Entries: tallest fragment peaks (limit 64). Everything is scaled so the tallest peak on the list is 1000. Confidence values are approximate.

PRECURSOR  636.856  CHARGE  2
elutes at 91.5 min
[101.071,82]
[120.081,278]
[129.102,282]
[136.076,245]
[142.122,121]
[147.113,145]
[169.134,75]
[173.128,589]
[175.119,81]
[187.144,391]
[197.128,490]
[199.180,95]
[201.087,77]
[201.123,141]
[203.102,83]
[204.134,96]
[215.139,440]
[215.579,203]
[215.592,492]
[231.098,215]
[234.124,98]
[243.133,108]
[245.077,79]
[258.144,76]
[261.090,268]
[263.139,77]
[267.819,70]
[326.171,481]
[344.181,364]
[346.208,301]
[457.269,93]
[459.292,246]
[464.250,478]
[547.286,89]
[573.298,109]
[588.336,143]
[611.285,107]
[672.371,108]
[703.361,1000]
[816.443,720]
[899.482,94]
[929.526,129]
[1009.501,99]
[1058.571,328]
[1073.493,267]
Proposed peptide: LTELLN[Deamidated]EIAQK [very strong, 99%]
Modifications: deamidation on N6
Formula: C56H97N13O20
Calculated mass: 1271.6973 Da
Bonds covered: 8 of 10
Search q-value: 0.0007
Stretches of unproven order: L1-T2, A9-Q10
Peaks accounted for: 147.113 y1, 346.208 y3, 459.292 y4, 588.336 y5, 703.361 y6, 816.443 y7, 929.526 y8, 1058.571 y9, 215.139 b2, 344.181 b3, 457.269 b4, 129.102 y1-18, 258.144 y2-17, 197.128 b2-18, 326.171 b3-18, 187.144 a2, 203.102 internal TE-28, 231.098 internal TE, 243.133 internal EL, 245.077 internal N[Deamidated]E, 101.071 Q immonium

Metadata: Digestion was done with trypsin.